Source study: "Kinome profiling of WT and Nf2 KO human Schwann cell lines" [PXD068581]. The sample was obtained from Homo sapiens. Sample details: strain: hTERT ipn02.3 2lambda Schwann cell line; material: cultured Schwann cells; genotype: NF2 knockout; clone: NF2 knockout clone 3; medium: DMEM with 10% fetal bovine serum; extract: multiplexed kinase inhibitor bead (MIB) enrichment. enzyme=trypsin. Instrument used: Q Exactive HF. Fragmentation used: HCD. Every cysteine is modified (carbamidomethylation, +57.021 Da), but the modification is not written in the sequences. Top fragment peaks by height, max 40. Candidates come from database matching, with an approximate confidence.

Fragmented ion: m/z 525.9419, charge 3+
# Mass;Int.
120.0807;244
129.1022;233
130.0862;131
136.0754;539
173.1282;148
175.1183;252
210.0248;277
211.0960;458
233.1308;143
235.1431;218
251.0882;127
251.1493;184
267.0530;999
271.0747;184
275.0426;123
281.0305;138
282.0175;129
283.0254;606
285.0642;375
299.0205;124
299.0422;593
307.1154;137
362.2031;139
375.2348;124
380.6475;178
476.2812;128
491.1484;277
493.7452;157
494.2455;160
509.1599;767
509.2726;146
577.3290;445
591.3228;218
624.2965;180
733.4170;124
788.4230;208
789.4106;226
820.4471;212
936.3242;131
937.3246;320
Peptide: HLVSATM[Oxidation]SGVTTSLR
Conf.: confident
Mods: oxidation on M7
Elemental formula: C65H114N20O23S
Error: -3.0 ppm
Share of listed intensity explained: 16%
Cleavages seen: 7 of 14
Measured neutral mass: 1574.804 Da
Annotated peaks:
* 175.1183 = y1
* 251.1493 = b2
* 375.2348 = y3
* 476.2812 = y4
* 577.3290 = y5
* 591.3228 = b6-H2O
* 733.4170 = y7
* 820.4471 = y8